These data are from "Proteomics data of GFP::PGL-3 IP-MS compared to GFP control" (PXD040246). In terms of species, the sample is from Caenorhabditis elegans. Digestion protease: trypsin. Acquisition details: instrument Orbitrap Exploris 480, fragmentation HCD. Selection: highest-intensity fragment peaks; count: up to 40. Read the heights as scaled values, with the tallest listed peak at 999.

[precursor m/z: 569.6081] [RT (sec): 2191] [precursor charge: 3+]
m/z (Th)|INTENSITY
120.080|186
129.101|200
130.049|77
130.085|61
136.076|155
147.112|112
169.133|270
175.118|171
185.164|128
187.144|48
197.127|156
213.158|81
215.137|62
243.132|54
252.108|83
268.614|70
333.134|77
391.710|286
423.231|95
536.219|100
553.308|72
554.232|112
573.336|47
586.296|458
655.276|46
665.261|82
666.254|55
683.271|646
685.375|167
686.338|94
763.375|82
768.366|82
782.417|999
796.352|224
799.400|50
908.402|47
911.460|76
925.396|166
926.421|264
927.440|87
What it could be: {"HNSGGTELEPVYTFR": 0.99}
Chemical formula: C75H111N21O25; Bonds covered: 9 of 14; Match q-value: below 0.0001; Source protein: Striatin N-terminal domain-containing protein (cash-1, A0A486WY88); Location: 399-413; Organism: Caenorhabditis elegans; Neutral mass: 1705.802 Da; Stretches of unproven order: H1-N2, S3-T6, T13-F14
Peak annotations: 782.417 y6 | 683.271 b7 | 586.296 y4 | 391.710 y6 2+ | 169.133 internal PV-CO | 796.352 b8 | 120.080 Imm-F | 175.118 y1 | 685.375 y5 | 925.396 b9 | 197.127 internal PV | 136.076 Imm-Y | 554.232 b6 | 536.219 b6-H2O | 423.231 y3 | 252.108 b2 | 665.261 b7-H2O | 333.134 b7-H2O 2+ | 911.460 y7 | 268.614 b6-H2O 2+ | 215.137 internal EL-CO | 666.254 b7-NH3 | 243.132 internal EL | 655.276 a7